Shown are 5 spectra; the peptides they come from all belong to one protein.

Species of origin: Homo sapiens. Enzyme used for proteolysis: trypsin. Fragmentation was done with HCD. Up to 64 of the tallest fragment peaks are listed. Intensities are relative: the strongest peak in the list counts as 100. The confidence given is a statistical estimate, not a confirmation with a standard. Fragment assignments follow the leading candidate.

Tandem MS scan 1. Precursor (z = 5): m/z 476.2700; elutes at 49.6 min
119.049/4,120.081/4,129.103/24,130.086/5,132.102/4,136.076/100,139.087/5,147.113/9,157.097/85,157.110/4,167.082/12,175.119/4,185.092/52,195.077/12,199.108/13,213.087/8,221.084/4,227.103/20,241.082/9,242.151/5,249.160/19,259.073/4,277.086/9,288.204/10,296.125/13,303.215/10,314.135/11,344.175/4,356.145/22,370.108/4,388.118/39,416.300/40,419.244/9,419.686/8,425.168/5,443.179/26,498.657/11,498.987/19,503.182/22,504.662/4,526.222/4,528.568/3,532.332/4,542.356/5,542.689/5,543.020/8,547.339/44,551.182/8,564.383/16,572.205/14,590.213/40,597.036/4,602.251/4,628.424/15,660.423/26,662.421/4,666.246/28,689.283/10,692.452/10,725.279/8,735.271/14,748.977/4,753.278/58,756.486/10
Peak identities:
| m/z | ion |
|---|---|
| 147.113 | y1 |
| 303.215 | y2 |
| 416.300 | y3 |
| 547.339 | y4 |
| 660.423 | y5 |
| 564.383 | y9++ |
| 628.424 | y10++ |
| 692.452 | y11++ |
| 756.486 | y12++ |
| 504.662 | y12+++ |
| 542.356 | y13+++ |
| 185.092 | b2 |
| 314.135 | b3 |
| 443.179 | b4 |
| 590.213 | b5 |
| 753.278 | b6 |
| 129.103 | y1-H2O |
| 130.086 | y1-NH3 |
| 167.082 | b2-H2O |
| 296.125 | b3-H2O |
| 425.168 | b4-H2O |
| 572.205 | b5-H2O |
| 689.283 | b6-CH4SO |
| 735.271 | b6-H2O |
| 157.097 | a2 |
| 725.279 | a6 |
| 199.108 | int. PE-CO |
| 227.103 | int. PE |
| 242.151 | int. IQ |
| 259.073 | int. EM[Oxidation]-H2O |
| 277.086 | int. EM[Oxidation] |
| 356.145 | int. PEE |
| 503.182 | int. PEEM[Oxidation] |
| 666.246 | int. PEEM[Oxidation]Y |
| 136.076 | Imm-Y |
| 542.689 | y13+++ M+1 |
| 543.020 | y13+++ M+2 |
Shortlist:
- SPEEM[Oxidation]YIQQKVRVLLMLRK, very strong, 98%

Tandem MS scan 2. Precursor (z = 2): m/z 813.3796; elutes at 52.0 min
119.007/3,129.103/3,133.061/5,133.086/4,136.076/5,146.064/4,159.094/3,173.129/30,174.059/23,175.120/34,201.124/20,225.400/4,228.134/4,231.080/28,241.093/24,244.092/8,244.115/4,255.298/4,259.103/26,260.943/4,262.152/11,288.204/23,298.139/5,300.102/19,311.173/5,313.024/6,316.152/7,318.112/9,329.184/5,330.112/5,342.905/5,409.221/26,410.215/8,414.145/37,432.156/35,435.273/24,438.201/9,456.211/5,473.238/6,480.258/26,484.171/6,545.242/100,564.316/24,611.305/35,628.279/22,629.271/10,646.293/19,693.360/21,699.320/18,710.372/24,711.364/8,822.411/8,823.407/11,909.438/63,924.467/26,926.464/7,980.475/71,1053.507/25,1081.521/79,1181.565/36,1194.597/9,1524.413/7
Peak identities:
| m/z | ion |
|---|---|
| 175.120 | y1 |
| 288.204 | y2 |
| 435.273 | y3 |
| 564.316 | y4 |
| 693.360 | y5 |
| 822.411 | y6 |
| 909.438 | y7 |
| 980.475 | y8 |
| 1081.521 | y9 |
| 1194.597 | y10 |
| 174.059 | b1 |
| 231.080 | b2 |
| 318.112 | b3 |
| 432.156 | b4 |
| 545.242 | b5 |
| 646.293 | b6 |
| 300.102 | b3-H2O |
| 414.145 | b4-H2O |
| 628.279 | b6-H2O |
| 699.320 | b7-H2O |
| 146.064 | a1 |
| 228.134 | int. NL |
| 241.093 | int. GSN-H2O |
| 259.103 | int. GSN |
| 311.173 | int. NLT-H2O |
| 329.184 | int. NLT |
Shortlist:
- [Acetyl]-MGSNLTASEEEFLR, very strong, 99%
Probable second peptide in the scan: SIDQGAEDVVMAFSR/2 at m/z 812.89, with b2 201.124, y2 262.152, b3 316.152, y3 409.221, y4 480.258, y6 710.372, y8 924.467, y9 1053.507, y11 1181.565

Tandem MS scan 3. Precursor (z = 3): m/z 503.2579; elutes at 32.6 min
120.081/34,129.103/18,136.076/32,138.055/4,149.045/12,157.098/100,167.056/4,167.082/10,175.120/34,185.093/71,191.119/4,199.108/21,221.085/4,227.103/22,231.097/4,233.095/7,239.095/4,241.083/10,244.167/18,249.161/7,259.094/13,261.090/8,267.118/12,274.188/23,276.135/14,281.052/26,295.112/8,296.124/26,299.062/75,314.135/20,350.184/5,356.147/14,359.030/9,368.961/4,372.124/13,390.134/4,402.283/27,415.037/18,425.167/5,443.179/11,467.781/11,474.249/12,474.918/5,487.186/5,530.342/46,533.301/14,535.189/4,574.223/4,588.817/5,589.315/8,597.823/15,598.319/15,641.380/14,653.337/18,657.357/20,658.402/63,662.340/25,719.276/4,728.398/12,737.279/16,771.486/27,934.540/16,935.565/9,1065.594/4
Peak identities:
| m/z | ion |
|---|---|
| 175.120 | y1 |
| 274.188 | y2 |
| 402.283 | y3 |
| 530.342 | y4 |
| 658.402 | y5 |
| 771.486 | y6 |
| 934.540 | y7 |
| 467.781 | y7++ |
| 1065.594 | y8 |
| 533.301 | y8++ |
| 597.823 | y9++ |
| 662.340 | y10++ |
| 474.249 | y11+++ |
| 185.093 | b2 |
| 314.135 | b3 |
| 443.179 | b4 |
| 574.223 | b5 |
| 737.279 | b6 |
| 641.380 | y5-NH3 |
| 588.817 | y9-H2O++ |
| 589.315 | y9-NH3++ |
| 653.337 | y10-H2O++ |
| 167.082 | b2-H2O |
| 296.124 | b3-H2O |
| 425.167 | b4-H2O |
| 719.276 | b6-H2O |
| 157.098 | a2 |
| 199.108 | int. PE-CO |
| 227.103 | int. PE |
| 231.097 | int. EE-CO |
| 233.095 | int. EM-CO |
| 241.083 | int. EE-H2O |
| 259.094 | int. EE |
| 261.090 | int. EM |
| 267.118 | int. MY-CO |
| 295.112 | int. MY |
| 356.147 | int. PEE |
| 372.124 | int. EEM-H2O |
| 390.134 | int. EEM |
| 487.186 | int. PEEM |
| 136.076 | Imm-Y |
| 598.319 | y9++ M+1 |
Shortlist:
- SPEEMYIQQKVR, very strong, 98%

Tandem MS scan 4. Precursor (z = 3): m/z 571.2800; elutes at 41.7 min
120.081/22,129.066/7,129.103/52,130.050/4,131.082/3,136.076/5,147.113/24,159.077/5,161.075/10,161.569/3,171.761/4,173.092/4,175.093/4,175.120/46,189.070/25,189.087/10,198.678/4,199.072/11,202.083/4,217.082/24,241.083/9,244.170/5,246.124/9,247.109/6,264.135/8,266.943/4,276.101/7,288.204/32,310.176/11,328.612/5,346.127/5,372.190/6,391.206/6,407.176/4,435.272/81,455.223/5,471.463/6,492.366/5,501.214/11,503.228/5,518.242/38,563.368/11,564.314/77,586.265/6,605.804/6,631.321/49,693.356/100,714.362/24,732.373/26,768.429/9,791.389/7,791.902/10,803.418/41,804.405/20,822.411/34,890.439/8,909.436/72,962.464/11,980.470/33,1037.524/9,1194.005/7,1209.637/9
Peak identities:
| m/z | ion |
|---|---|
| 175.120 | y1 |
| 288.204 | y2 |
| 435.272 | y3 |
| 564.314 | y4 |
| 693.356 | y5 |
| 822.411 | y6 |
| 909.436 | y7 |
| 455.223 | y7++ |
| 980.470 | y8 |
| 518.242 | b5 |
| 631.321 | b6 |
| 732.373 | b7 |
| 803.418 | b8 |
| 890.439 | b9 |
| 962.464 | y8-H2O |
| 501.214 | b5-NH3 |
| 714.362 | b7-H2O |
| 131.082 | int. AS-CO |
| 159.077 | int. AS |
| 161.075 | int. MG-CO |
| 173.092 | int. TA |
| 189.070 | int. MG |
| 189.087 | int. SE-CO |
| 199.072 | int. SE-H2O |
| 202.083 | int. SN |
| 217.082 | int. SE |
| 276.101 | int. MGS |
| 346.127 | int. SEE |
| 372.190 | int. GSNL |
| 120.081 | Imm-F |
Shortlist:
- KMGSNLTASEEEFLR, very strong, 99%

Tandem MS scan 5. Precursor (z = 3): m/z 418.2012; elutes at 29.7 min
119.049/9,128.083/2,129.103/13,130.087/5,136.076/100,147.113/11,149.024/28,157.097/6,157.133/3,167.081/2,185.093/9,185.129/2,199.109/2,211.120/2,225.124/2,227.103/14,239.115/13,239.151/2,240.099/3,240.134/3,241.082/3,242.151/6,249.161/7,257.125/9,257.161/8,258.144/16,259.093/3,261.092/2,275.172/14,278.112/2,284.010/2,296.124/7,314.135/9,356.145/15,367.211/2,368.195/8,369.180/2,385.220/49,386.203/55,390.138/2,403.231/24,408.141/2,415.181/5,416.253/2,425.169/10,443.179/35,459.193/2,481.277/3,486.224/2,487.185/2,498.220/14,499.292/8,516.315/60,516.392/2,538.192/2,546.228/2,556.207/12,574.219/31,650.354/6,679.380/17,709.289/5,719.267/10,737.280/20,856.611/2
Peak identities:
| m/z | ion |
|---|---|
| 147.113 | y1 |
| 275.172 | y2 |
| 403.231 | y3 |
| 516.315 | y4 |
| 679.380 | y5 |
| 185.093 | b2 |
| 314.135 | b3 |
| 443.179 | b4 |
| 574.219 | b5 |
| 737.280 | b6 |
| 129.103 | y1-H2O |
| 130.087 | y1-NH3 |
| 257.161 | y2-H2O |
| 258.144 | y2-NH3 |
| 385.220 | y3-H2O |
| 386.203 | y3-NH3 |
| 499.292 | y4-NH3 |
| 167.081 | b2-H2O |
| 296.124 | b3-H2O |
| 425.169 | b4-H2O |
| 556.207 | b5-H2O |
| 719.267 | b6-H2O |
| 157.097 | a2 |
| 415.181 | a4 |
| 546.228 | a5 |
| 709.289 | a6 |
| 199.109 | int. PE-CO |
| 227.103 | int. PE |
| 241.082 | int. EE-H2O |
| 242.151 | int. IQ |
| 257.125 | int. QQ |
| 259.093 | int. EE |
| 261.092 | int. EM |
| 356.145 | int. PEE |
| 487.185 | int. PEEM |
| 136.076 | Imm-Y |
Shortlist:
- SPEEMYIQQK, very strong, 99%

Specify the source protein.
Beta-catenin-interacting protein 1 (CTNNBIP1, Q9NSA3).

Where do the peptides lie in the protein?
SPEEMYIQQK (10-19), SPEEMYIQQKVR (10-21), SPEEMYIQQKVRVLLMLRK (10-28), KMGSNLTASEEEFLR (28-42), MGSNLTASEEEFLR (29-42).

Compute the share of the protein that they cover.
The covered part amounts to 33 of 81 residues (41%).